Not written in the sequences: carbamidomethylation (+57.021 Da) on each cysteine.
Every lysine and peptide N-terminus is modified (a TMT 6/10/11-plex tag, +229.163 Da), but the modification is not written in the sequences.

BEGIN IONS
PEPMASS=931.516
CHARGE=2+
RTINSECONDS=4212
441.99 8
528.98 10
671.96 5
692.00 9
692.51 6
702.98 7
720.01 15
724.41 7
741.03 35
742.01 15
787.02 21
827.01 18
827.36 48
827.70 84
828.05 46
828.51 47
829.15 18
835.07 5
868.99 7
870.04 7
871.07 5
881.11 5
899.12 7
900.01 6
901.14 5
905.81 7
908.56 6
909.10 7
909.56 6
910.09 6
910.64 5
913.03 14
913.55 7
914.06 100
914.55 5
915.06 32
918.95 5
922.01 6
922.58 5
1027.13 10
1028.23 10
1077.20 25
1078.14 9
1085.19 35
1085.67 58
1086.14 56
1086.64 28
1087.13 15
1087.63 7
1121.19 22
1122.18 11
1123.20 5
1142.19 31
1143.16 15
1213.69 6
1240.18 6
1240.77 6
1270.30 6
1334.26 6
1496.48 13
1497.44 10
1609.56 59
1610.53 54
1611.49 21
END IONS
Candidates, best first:
1. LVSPDGTQDQLLLPH - 98%
Modifications: only the fixed ones
Chemical formula: C80[13C]4H137N20[15N]O26
Monoisotopic mass: 1861.0148 Da
Explained intensity: 29%
Backbone bonds with an ion: 9 of 14
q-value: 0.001
Precursor neutral mass: 1861.017 Da
Termini: one end was not made by the enzyme
Assigned peaks: 441.99 is b2+; 528.98 is b3+; 702.98 is y6-NH3+; 720.01 is y6+; 741.03 is b5+; 742.01 is b5+ iso1; 835.07 is y7+; 881.11 is b7-H2O+; 899.12 is b7+; 1027.13 is b8+; 1121.19 is y10+; 1122.18 is y10+ iso1; 1142.19 is b9+; 1143.16 is b9+ iso1; 1270.30 is b10+; 1496.48 is b12+; 1497.44 is b12+ iso1; 1609.56 is b13+; 1610.53 is b13+ iso1

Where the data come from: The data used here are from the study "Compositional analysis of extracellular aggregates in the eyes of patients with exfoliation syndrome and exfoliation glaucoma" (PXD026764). The sample is from Homo sapiens. Capsules decellularized, lysed in SDS, S-trap trypsin digestion, TMT 11-plex labeling, pH 9 reversed-phase step elution by ACN percentage, then low-pH C18 nanoLC on Orbitrap Fusion with MS3 reporter detection. Recorded for this sample: material: lens capsule; fraction: 17% acetonitrile elution step. Enzymatic digestion was performed using trypsin. Fragment spectra were generated by CID and measured on Orbitrap Fusion. Fragments were measured at unit resolution, so match them within 0.5 m/z.